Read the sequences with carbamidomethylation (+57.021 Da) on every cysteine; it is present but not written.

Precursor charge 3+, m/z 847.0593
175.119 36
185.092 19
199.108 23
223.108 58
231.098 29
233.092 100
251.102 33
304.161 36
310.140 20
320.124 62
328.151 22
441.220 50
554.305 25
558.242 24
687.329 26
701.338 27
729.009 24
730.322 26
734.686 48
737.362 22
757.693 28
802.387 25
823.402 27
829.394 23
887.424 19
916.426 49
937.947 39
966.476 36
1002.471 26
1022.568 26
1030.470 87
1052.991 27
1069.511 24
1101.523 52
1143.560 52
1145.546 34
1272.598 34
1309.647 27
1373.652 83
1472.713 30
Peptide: YSSPTETETAVTELNNTM[+15.9949]LHER
Certainty: 99%
Mods: oxidation on M18
Mass error: +0.7 ppm
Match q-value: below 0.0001
From protein: RRM domain-containing protein (Esi_0283_0009, D8LK87)
Location: 332-353
Taxon: Ectocarpus siliculosus
Neutral mass: 2538.156 Da
Fragment assignments:
| m/z | ion |
|---|---|
| 175.119 | y1 |
| 304.161 | y2 |
| 441.220 | y3 |
| 554.305 | y4 |
| 701.338 | y5 |
| 802.387 | y6 |
| 916.426 | y7 |
| 1030.470 | y8 |
| 1143.560 | y9 |
| 1272.598 | y10 |
| 1373.652 | y11 |
| 687.329 | y11^2 |
| 1472.713 | y12 |
| 887.424 | y15^2 |
| 937.947 | y16^2 |
| 1002.471 | y17^2 |
| 1052.991 | y18^2 |
| 1101.523 | y19^2 |
| 734.686 | y19^3 |
| 251.102 | b2 |
| 966.476 | y8-CH4SO |
| 1309.647 | y11-CH4SO |
| 233.092 | b2-H2O |
| 320.124 | b3-H2O |
| 223.108 | a2 |
| 310.140 | a3 |
| 185.092 | int(SP) |
| 199.108 | int(PT) |
| 231.098 | int(TE) |
| 328.151 | int(PTE) |
| 558.242 | int(PTETE) |

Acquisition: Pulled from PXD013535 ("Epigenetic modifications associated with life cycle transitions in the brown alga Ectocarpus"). Organism of origin: Ectocarpus siliculosus. Sample details: strain: Ec32; material: histones from isolated nuclei; extract: acid-extracted histones, SDS-PAGE gel band, protease digest. The enzyme used for digestion was trypsin. Measured on Q Exactive HF-X (HCD).